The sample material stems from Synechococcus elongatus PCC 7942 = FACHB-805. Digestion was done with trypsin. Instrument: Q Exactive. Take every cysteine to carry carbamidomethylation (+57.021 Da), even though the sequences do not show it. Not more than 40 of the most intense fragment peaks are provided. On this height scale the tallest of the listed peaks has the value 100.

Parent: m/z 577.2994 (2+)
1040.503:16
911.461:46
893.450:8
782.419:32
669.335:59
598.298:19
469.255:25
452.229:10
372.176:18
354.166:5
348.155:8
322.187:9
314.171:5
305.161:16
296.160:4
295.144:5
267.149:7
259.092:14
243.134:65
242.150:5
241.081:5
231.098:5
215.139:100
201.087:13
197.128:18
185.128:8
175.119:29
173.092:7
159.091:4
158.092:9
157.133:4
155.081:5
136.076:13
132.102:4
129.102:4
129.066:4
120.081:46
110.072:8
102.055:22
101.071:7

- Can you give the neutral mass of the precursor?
  1152.584 Da, obtained as 2 × (m/z − 1.00728).

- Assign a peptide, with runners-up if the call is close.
  LEEIAEFFR, 99%

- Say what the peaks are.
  [(102.055, "immonium E"), (120.081, "immonium F"), (157.133, "int IA-CO"), (158.092, "y1-NH3"), (173.092, "int AE-CO"), (175.119, "y1"), (185.128, "int IA"), (201.087, "int AE"), (215.139, "a2"), (231.098, "int EE-CO"), (241.081, "int EE-H2O"), (243.134, "b2"), (259.092, "int EE"), (267.149, "int FF-CO"), (295.144, "int FF"), (296.160, "int EIA-H2O"), (305.161, "y2-NH3"), (314.171, "int EIA"), (322.187, "y2"), (348.155, "int AEF"), (354.166, "b3-H2O"), (372.176, "b3"), (452.229, "y3-NH3"), (469.255, "y3"), (598.298, "y4"), (669.335, "y5"), (782.419, "y6"), (893.450, "y7-H2O"), (911.461, "y7"), (1040.503, "y8")]

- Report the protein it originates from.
  Inorganic pyrophosphatase (ppa, Q31NF6), residues 128 to 136.

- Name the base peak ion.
  You are looking at a2 at m/z 215.139, which corresponds to the first 2 residues (LE), charge 1+, minus CO.

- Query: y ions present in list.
  y1, y2, y3, y4, y5, y6, y7 and y8.